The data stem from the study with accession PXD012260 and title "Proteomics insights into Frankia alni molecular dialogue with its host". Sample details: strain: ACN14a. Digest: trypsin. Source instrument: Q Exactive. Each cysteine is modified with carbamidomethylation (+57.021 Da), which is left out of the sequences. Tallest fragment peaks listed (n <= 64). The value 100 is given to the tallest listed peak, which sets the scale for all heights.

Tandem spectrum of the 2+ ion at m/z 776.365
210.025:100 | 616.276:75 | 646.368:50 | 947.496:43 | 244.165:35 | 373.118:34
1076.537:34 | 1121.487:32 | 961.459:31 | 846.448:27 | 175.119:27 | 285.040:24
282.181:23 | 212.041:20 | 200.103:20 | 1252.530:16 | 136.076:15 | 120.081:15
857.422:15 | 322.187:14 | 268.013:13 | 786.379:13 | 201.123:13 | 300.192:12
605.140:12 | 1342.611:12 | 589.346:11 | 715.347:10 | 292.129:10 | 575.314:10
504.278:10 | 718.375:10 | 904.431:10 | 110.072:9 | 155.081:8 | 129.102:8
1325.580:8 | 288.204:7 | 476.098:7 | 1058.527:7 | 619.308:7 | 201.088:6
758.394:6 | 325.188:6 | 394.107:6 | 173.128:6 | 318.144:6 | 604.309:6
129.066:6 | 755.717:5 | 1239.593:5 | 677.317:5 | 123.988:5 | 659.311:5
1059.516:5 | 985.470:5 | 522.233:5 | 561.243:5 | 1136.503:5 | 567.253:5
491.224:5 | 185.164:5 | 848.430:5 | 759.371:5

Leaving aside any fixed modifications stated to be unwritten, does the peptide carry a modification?
Modifications to report: none.

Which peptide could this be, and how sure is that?
1) GAAFGYQAAVPCDPK, 98%

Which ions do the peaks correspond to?
ion	m/z
y(2)	244.165
y(5)	616.276
y(6)	715.347
y(7)	786.379
y(8)	857.422
y(9)	985.470
b(2)	129.066
b(3)	200.103
b(6)	567.253
y(1)-H2O	129.102
int PCD	373.118
imm. F	120.081
imm. Y	136.076
Likely also present: LSVMCGGEVDTVER [z=2] - y(1) 175.119, b(2) 201.123, b(3) 300.192, y(4) 504.278, y(5) 619.308, y(6) 718.375, y(8) 904.431, y(9) 961.459, y(10) 1121.487, y(11) 1252.530